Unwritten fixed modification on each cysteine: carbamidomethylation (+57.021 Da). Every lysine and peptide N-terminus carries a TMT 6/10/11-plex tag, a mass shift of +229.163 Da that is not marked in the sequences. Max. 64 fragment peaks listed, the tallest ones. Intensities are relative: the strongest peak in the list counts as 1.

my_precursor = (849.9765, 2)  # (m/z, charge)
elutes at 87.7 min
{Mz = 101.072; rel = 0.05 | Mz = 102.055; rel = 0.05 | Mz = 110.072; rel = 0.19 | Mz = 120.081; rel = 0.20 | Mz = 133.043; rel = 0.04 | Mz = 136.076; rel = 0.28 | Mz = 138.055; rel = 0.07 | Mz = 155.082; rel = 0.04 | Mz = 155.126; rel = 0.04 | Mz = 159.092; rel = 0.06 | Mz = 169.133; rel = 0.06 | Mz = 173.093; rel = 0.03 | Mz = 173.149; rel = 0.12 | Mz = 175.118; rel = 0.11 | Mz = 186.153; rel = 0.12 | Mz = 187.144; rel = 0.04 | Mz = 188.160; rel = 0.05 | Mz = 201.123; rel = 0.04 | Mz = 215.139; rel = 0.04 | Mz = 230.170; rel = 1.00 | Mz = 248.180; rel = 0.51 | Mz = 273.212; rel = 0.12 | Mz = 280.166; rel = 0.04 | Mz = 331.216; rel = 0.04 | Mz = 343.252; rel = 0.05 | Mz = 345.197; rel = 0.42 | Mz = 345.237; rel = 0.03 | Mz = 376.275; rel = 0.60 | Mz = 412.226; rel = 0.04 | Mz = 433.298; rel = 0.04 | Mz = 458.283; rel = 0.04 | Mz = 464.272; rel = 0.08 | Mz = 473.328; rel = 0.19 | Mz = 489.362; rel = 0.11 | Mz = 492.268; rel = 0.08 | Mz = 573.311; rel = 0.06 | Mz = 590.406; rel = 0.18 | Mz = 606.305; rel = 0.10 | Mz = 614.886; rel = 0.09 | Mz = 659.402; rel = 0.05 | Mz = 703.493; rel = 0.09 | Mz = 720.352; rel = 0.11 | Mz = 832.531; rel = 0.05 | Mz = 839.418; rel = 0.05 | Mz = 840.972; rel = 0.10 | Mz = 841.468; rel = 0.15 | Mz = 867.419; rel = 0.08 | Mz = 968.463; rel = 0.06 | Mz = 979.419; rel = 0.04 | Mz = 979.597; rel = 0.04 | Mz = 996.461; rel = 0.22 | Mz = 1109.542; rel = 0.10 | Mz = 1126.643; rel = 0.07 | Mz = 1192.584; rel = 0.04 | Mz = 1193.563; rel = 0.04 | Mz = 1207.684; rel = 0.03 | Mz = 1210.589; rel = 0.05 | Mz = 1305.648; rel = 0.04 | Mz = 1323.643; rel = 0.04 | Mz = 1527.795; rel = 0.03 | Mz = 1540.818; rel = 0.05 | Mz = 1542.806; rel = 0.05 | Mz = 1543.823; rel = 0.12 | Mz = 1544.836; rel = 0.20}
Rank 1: DFNNFEITIK (prob. 0.99)
Elemental formula: C73[13C]8H125N15[15N]2O22
Theoretical neutral mass: 1697.9394 Da
Error: -0.6 ppm
Intensity explained: 57%
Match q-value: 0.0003
Measured neutral mass: 1697.938 Da
Order taken from the database: none
Annotated peaks:
{Mz = 101.072; rel = 0.05; ion = ? | Mz = 102.055; rel = 0.05; ion = immonium E | Mz = 110.072; rel = 0.19; ion = ? | Mz = 120.081; rel = 0.20; ion = immonium F | Mz = 133.043; rel = 0.04; ion = ? | Mz = 136.076; rel = 0.28; ion = ? | Mz = 138.055; rel = 0.07; ion = ? | Mz = 155.082; rel = 0.04; ion = ? | Mz = 155.126; rel = 0.04; ion = ? | Mz = 159.092; rel = 0.06; ion = ? | Mz = 169.133; rel = 0.06; ion = ? | Mz = 173.093; rel = 0.03; ion = ? | Mz = 173.149; rel = 0.12; ion = ? | Mz = 175.118; rel = 0.11; ion = ? | Mz = 186.153; rel = 0.12; ion = ? | Mz = 187.144; rel = 0.04; ion = int IT-CO | Mz = 188.160; rel = 0.05; ion = ? | Mz = 201.123; rel = 0.04; ion = ? | Mz = 215.139; rel = 0.04; ion = int IT | Mz = 230.170; rel = 1.00; ion = tag ion | Mz = 248.180; rel = 0.51; ion = ? | Mz = 273.212; rel = 0.12; ion = ? | Mz = 280.166; rel = 0.04; ion = ? | Mz = 331.216; rel = 0.04; ion = ? | Mz = 343.252; rel = 0.05; ion = ? | Mz = 345.197; rel = 0.42; ion = b1 | Mz = 345.237; rel = 0.03; ion = ? | Mz = 376.275; rel = 0.60; ion = y1 | Mz = 412.226; rel = 0.04; ion = ? | Mz = 433.298; rel = 0.04; ion = ? | Mz = 458.283; rel = 0.04; ion = ? | Mz = 464.272; rel = 0.08; ion = a2 | Mz = 473.328; rel = 0.19; ion = ? | Mz = 489.362; rel = 0.11; ion = y2 | Mz = 492.268; rel = 0.08; ion = b2 | Mz = 573.311; rel = 0.06; ion = ? | Mz = 590.406; rel = 0.18; ion = y3 | Mz = 606.305; rel = 0.10; ion = b3 | Mz = 614.886; rel = 0.09; ion = ? | Mz = 659.402; rel = 0.05; ion = ? | Mz = 703.493; rel = 0.09; ion = y4 | Mz = 720.352; rel = 0.11; ion = b4 | Mz = 832.531; rel = 0.05; ion = y5 | Mz = 839.418; rel = 0.05; ion = a5 | Mz = 840.972; rel = 0.10; ion = parent-H2O++ | Mz = 841.468; rel = 0.15; ion = parent-NH3++ | Mz = 867.419; rel = 0.08; ion = b5 | Mz = 968.463; rel = 0.06; ion = a6 | Mz = 979.419; rel = 0.04; ion = b6-NH3 | Mz = 979.597; rel = 0.04; ion = y6 | Mz = 996.461; rel = 0.22; ion = b6 | Mz = 1109.542; rel = 0.10; ion = b7 | Mz = 1126.643; rel = 0.07; ion = ? | Mz = 1192.584; rel = 0.04; ion = b8-H2O | Mz = 1193.563; rel = 0.04; ion = b8-NH3 | Mz = 1207.684; rel = 0.03; ion = y8 | Mz = 1210.589; rel = 0.05; ion = b8 | Mz = 1305.648; rel = 0.04; ion = b9-H2O | Mz = 1323.643; rel = 0.04; ion = ? | Mz = 1527.795; rel = 0.03; ion = ? | Mz = 1540.818; rel = 0.05; ion = ? | Mz = 1542.806; rel = 0.05; ion = ? | Mz = 1543.823; rel = 0.12; ion = ? | Mz = 1544.836; rel = 0.20; ion = ?}

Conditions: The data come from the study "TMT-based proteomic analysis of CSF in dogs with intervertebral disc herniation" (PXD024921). The material is from Canis lupus familiaris. The study profiles cerebrospinal fluid proteins in dogs with intervertebral disc herniation and in healthy control dogs, to find disease-related proteins and pathways. Nine affected and six healthy dogs were labelled with TMT 10-plex across two multiplexed experiments, each including a pooled internal standard. Metabolomics was done separately. Sample details: material: cerebrospinal fluid; multiplexed groups: intervertebral disc herniation and healthy control, with pooled internal standard. The proteins had been digested by trypsin. Spectra were acquired on Q Exactive Plus.